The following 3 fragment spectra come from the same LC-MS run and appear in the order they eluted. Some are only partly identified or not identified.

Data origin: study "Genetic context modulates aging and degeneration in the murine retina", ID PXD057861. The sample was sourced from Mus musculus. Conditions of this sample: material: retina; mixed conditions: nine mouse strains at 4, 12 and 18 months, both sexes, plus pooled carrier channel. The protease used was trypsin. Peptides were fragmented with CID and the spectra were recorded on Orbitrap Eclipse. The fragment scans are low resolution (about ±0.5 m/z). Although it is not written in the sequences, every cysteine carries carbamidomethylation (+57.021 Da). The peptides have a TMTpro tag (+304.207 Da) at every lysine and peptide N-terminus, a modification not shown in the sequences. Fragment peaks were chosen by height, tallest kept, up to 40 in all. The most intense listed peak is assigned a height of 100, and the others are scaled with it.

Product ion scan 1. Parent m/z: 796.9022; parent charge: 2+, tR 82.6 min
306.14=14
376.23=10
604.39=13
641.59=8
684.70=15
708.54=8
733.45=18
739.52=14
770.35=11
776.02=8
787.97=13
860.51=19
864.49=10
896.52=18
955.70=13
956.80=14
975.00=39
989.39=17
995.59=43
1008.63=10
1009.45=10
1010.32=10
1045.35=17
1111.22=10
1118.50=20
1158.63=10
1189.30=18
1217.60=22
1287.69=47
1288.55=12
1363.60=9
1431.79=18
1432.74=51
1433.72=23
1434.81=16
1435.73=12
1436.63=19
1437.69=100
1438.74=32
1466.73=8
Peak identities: 306.14: y(2), 376.23: b(1), 604.39: b(3), 733.45: b(4), 787.97: prec-H2O²⁺, 860.51: y(6), 896.52: b(5), 989.39: y(7), 995.59: b(6), 1118.50: y(8), 1158.63: b(7), 1217.60: y(9), 1287.69: b(8), 1288.55: b(8) iso1
Top candidate: AVEEYVYEMR
ID confidence: 0.99
Competing matches: none
Calculated monoisotopic mass: 1591.7877 Da
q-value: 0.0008
Residues the ladder does not order: M9-R10

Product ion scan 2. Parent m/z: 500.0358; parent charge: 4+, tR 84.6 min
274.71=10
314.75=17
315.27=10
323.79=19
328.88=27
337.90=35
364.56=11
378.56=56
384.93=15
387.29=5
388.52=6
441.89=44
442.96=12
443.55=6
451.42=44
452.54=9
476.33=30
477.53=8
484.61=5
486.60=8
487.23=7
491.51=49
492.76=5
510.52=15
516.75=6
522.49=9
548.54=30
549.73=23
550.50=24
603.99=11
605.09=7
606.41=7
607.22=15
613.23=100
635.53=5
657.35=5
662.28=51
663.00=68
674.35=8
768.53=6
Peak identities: 451.42: y(1), 452.54: y(1) iso1, 476.33: b(2), 522.49: y(2), 548.54: y(7)²⁺, 603.99: y(8)-H2O²⁺, 613.23: y(8)²⁺, 657.35: b(4)-NH3, 662.28: y(9)²⁺, 674.35: b(4), 768.53: y(4)-H2O
Top candidate: GNPTVEVD(-18.01)LYTAK
ID confidence: 0.50
Competing matches: GNPTVE(-18.01)VDLYTAK, 0.25; GNPTVEVDLYT(-18.01)AK, 0.05; something else, 0.20

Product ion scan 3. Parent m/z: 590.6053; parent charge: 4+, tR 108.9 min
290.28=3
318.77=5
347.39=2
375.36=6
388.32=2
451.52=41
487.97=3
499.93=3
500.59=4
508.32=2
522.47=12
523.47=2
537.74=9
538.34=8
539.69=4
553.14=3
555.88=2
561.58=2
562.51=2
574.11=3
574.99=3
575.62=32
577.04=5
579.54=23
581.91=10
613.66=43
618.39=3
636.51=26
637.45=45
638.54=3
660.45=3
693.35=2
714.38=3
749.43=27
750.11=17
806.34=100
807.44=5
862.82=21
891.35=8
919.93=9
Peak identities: 290.28: y(3)²⁺, 318.77: y(4)²⁺, 375.36: y(5)²⁺, 451.52: y(1), 522.47: y(2), 523.47: y(2) iso1, 561.58: y(3)-H2O, 579.54: y(3), 636.51: y(4), 749.43: y(5) or b(11)²⁺, 806.34: b(12)²⁺, 862.82: y(6) or b(13)²⁺, 891.35: b(14)²⁺, 919.93: b(15)²⁺
Top candidate: ALESPE(-18.01)RPFLAILGGAK
ID confidence: 0.30
Competing matches: ALES(-18.01)PERPFLAILGGAK, 0.30; ALE(-18.01)SPERPFLAILGGAK, 0.25; something else, 0.15